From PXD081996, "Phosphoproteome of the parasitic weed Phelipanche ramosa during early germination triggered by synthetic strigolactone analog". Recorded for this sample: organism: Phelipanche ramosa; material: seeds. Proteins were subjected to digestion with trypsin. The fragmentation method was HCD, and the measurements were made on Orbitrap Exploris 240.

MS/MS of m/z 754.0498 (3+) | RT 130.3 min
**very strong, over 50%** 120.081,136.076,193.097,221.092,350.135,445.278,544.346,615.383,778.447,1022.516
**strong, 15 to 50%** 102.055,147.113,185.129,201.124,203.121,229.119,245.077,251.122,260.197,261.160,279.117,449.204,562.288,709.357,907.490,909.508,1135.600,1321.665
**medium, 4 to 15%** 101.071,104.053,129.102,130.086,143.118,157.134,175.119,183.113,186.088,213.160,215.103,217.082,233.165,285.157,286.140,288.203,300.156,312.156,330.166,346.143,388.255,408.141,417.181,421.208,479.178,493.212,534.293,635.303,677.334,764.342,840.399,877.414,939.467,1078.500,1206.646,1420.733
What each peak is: y(9) (1022.516) | Y immonium (136.076) | a(2) (193.097) | y(4) (445.278) | y(6) (615.383) | b(3) (350.135) | b(2) (221.092) | y(5) (544.346) | y(7) (778.447) | F immonium (120.081) | b(4) (449.204) | y(12) (1321.665) | y(8) (907.490) | E immonium (102.055) | y(10) (1135.600) | y(2) (260.197) | int. LF (261.160) | b(5) (562.288) | y(1) (147.113) | int. FM-CO (251.122) | int. FM (279.117) | int. EV (229.119) | int. AI (185.129) | int. DE (245.077) | b(6) (709.357) | int. EV-CO (201.124) | y(1)-H2O (129.102) | y(11) (1206.646) | int. VDA (286.140) | int. MVD (346.143) | M immonium (104.053) | int. GQ (186.088) | b(7) (840.399) | a(5) (534.293) | int. LF-CO (233.165) | int. DAI (300.156) | y(13) (1420.733) | int. VD (215.103) | int. DEYA (479.178) | int. AI-CO (157.134) | Q immonium (101.071) | int. FMVD (493.212) | int. MVDA (417.181) | y(1)-NH3 (130.086) | int. VGQ (285.157) | b(8) (939.467) | int. VL (213.160) | y(3) (388.255) | int. DE-CO (217.082) | int. DEY (408.141) | a(4) (421.208)
Putative peptide: GYEVLFMVDAIDEYAVGQLK (prob. 99%)
Chemical formula: C104H158N22O32S; Explained intensity: 90%; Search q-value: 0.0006